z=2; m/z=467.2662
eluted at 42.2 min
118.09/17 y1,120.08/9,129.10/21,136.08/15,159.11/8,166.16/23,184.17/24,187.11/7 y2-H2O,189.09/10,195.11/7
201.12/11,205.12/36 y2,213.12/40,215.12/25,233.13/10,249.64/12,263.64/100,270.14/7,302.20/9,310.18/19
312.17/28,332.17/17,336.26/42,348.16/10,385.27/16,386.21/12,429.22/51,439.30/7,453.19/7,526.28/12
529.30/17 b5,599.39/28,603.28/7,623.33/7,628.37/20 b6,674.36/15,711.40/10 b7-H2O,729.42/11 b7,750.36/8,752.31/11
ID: KLSEAVTSV (90%); alternatively KEASITVSV (10%)
Modified residues: none
Monoisotopic mass: 932.5179 Da
Intensity explained: 16%
Cleavages seen: 4 of 8
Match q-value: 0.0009
From protein: Threonine synthase-like 2 (THNSL2, Q86YJ6)
Protein positions: 359-367
Protein's organism: Homo sapiens
Order not shown by the fragments: K1-A5

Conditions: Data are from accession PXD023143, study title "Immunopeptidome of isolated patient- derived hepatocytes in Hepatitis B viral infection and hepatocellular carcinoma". organism=Homo sapiens. Enzyme field: none; sample not digested. How were the spectra acquired? On Orbitrap Fusion Lumos, using HCD.